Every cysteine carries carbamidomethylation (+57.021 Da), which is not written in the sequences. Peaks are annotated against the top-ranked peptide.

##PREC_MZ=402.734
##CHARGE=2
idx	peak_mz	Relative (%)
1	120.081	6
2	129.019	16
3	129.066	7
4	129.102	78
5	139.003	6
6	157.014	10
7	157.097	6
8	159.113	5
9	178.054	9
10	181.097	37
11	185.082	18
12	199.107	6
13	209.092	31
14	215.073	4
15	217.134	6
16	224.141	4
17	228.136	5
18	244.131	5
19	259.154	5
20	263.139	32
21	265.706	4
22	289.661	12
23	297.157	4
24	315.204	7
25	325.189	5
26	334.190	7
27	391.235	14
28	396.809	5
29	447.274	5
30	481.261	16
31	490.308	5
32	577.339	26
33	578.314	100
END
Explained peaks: 263.139 is y(2), 391.235 is y(3), 490.308 is y(4), 577.339 is y(5), 129.066 is b(2), 228.136 is b(3), 297.157 is b(4)-H2O, 120.081 is immonium F
Matches:
1. AGVSVKPF: almost certain, 99%
Bonds covered: 5 of 7
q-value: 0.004
Taxon: Homo sapiens
Measured neutral mass: 803.453 Da
Cleavage: one end was not made by the enzyme

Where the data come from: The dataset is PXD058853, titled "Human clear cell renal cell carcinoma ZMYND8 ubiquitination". Derived from Homo sapiens. Sample conditions: strain: HEK293T; material: cell lysate immunoprecipitate; genotype: overexpression of tagged ZMYND8, ubiquitin and SPOP. Peptides were generated by digestion with trypsin. Spectrometer: LTQ Orbitrap Elite. Multiply charged fragments may be listed at their singly charged m/z, since the data were charge-deconvoluted.